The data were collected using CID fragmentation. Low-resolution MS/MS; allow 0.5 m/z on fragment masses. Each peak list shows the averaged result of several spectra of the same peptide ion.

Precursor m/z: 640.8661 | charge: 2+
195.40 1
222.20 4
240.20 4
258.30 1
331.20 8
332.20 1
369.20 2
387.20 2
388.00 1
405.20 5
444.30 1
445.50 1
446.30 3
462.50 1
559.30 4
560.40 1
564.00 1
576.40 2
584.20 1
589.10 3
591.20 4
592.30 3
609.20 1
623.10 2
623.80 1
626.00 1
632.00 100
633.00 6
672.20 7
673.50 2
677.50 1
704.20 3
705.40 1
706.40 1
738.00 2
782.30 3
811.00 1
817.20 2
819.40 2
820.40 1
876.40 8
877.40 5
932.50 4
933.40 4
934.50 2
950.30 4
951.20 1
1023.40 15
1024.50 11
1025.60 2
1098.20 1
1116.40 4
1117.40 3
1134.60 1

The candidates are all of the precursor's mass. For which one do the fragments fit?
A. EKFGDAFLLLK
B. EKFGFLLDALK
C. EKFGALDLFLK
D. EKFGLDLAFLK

EKFGFLLDALK, option B.

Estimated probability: 0.99
Peaks accounted for:
b2-H2O: 240.20
y3: 331.20
b3-H2O: 387.20
b3: 405.20
y4: 446.30
y5: 559.30
y5+i: 560.40
y10^2: 576.40
b5-H2O: 591.20
prec-H2O^2: 632.00
y6: 672.20
b6-H2O: 704.20
y7: 819.40
y7+i: 820.40
y8: 876.40
y8+i: 877.40
b8-H2O: 932.50
b8: 950.30
b8+i: 951.20
y9: 1023.40
y9+i: 1024.50
b10-H2O: 1116.40